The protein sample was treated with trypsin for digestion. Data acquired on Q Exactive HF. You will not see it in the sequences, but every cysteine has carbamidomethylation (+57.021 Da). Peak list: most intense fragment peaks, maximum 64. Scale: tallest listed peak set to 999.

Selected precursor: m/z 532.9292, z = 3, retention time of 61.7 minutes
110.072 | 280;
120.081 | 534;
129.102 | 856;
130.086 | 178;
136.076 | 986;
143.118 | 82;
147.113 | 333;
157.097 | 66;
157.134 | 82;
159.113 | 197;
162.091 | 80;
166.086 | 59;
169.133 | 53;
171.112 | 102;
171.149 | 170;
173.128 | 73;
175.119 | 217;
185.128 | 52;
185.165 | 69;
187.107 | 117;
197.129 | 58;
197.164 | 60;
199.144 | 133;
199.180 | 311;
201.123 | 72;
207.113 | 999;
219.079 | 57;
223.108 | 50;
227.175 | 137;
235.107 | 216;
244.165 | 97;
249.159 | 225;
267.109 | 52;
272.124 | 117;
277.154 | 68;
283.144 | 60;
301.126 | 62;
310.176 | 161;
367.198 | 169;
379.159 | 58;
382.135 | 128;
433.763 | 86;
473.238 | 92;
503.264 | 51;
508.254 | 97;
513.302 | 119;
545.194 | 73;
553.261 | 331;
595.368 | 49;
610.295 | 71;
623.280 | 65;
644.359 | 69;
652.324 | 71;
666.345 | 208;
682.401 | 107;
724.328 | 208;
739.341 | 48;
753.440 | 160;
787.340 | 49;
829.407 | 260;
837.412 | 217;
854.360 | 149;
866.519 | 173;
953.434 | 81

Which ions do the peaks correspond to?
147.113 y(1); 310.176 y(2); 473.238 y(3); 610.295 y(4); 739.341 y(5); 854.360 y(6); 953.434 y(7); 513.302 b(5); 129.102 y(1)-H2O; 130.086 y(1)-NH3; 272.124 int(GVD); 382.135 int(DEH); 545.194 int(DEHY); 110.072 Imm-H; 136.076 Imm-Y

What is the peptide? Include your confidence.
KLGVDMVDEHYYK 99%

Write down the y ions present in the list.
y1, y2, y3, y4, y5, y6 and y7.

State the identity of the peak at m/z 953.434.
m/z 953.434: y(7), the last 7 residues (VDEHYYK), charge 1+.

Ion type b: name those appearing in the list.
b5.

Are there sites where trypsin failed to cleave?
1; cleavage was missed after K1.